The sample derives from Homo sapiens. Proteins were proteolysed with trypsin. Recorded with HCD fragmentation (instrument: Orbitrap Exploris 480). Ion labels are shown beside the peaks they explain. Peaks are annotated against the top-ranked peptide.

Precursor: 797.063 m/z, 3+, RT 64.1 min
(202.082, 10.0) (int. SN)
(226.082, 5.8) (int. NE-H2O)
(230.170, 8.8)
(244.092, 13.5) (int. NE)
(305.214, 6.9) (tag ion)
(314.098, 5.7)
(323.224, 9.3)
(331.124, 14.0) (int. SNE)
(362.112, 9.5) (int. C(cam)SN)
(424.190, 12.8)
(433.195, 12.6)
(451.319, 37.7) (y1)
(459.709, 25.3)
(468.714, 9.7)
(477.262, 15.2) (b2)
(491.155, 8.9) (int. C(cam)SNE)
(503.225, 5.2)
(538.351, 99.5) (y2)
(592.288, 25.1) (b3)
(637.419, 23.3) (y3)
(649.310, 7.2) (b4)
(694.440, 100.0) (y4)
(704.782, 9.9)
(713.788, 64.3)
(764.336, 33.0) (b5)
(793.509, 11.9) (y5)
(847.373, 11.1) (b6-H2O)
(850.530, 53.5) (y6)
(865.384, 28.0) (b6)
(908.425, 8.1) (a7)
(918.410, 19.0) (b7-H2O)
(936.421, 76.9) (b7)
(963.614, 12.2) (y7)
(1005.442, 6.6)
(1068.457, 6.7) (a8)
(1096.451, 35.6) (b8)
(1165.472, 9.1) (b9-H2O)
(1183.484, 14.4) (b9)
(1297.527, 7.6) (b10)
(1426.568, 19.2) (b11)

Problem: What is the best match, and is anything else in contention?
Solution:
  (tmtpro)-GDN(deam)GDTAC(cam)SNEIGVGVSK(tmtpro) (prob. 99%)

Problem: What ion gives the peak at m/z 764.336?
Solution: The identity of the m/z 764.336 peak is b5: the first 5 residues (GDNGD), charge 1+.

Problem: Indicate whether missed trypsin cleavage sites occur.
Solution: No site was missed.